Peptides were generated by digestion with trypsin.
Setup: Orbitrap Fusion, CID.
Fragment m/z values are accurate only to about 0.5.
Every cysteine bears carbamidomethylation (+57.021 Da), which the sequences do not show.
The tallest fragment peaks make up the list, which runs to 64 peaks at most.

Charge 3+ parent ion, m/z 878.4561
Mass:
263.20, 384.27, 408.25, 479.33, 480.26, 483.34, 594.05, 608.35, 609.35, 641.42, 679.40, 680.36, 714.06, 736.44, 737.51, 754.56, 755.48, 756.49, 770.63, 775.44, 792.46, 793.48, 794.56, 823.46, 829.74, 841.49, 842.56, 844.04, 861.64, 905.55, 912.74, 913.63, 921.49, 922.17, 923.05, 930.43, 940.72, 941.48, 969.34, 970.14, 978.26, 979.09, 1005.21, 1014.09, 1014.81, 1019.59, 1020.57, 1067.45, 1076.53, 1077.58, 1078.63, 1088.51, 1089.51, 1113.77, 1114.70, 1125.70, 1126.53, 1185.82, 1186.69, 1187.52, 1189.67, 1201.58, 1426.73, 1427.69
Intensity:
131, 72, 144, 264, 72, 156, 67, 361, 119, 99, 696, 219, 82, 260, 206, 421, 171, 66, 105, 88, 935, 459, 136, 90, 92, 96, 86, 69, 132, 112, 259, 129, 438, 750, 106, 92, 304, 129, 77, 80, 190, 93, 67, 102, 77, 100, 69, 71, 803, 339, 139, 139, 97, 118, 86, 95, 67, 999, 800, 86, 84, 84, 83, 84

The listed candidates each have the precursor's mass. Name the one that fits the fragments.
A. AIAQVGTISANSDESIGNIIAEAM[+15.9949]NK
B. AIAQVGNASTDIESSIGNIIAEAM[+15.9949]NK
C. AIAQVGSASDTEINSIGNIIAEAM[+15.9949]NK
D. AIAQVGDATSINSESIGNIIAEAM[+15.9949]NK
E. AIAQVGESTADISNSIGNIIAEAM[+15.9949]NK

A, peptide AIAQVGTISANSDESIGNIIAEAM[+15.9949]NK.

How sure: secure, 99%
Identified fragments:
b4: 384.27
y3: 408.25
y4: 479.33
y4 isotope: 480.26
b5: 483.34
y5: 608.35
y5 isotope: 609.35
b7: 641.42
y6: 679.40
y6 isotope: 680.36
b15-H2O++: 714.06
b8-H2O: 736.44
b8: 754.56
b8 isotope: 755.48
b16-H2O++: 770.63
y7-NH3: 775.44
y7: 792.46
y7 isotope: 793.48
b9-H2O: 823.46
b9: 841.49
y16++: 861.64
y8: 905.55
b19-H2O++ or b10: 912.74
b19++: 921.49
y18++: 940.72
b20-H2O++: 969.34
b20++: 978.26
y9: 1019.59
y9 isotope: 1020.57
y10: 1076.53
y10 isotope: 1077.58
b23++ or b12: 1113.77
y22++: 1125.70
y11: 1189.67
b15-H2O: 1426.73